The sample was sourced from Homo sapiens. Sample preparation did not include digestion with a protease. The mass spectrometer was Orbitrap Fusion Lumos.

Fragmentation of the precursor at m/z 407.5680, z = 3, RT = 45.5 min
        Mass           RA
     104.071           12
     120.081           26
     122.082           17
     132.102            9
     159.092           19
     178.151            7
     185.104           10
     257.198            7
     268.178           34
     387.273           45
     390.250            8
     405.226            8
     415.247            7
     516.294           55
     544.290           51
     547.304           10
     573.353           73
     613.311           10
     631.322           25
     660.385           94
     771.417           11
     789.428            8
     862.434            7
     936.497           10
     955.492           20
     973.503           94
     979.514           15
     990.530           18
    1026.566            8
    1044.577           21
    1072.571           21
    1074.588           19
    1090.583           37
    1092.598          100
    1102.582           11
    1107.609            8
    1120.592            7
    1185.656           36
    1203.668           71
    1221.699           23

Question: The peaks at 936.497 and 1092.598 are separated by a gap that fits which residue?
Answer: The gap is 156.101, which matches arginine (R), residue mass 156.101.

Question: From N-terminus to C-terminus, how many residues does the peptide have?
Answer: The peptide is 9 residues long.

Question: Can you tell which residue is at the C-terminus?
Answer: L/I, leucine or isoleucine.

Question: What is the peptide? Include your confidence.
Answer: {"KRFESWRVL": "99%"}

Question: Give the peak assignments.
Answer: 1092.598: y8+, 660.385: y5+, 973.503: b7-NH3+, 573.353: y4+, 544.290: b4-NH3+, 387.273: y3+, 268.178: b2-NH3+, 120.081: imm. F, 631.322: b5-NH3+, 1072.571: b8-NH3+, 1074.588: y8-H2O+, 159.092: imm. W, 990.530: b7+, 771.417: y6-H2O+, 936.497: y7+, 132.102: y1+, 789.428: y6+, 415.247: b3-NH3+

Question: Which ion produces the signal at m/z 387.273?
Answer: The peak at m/z 387.273 is y3+: the last 3 residues (RVL), charge 1+.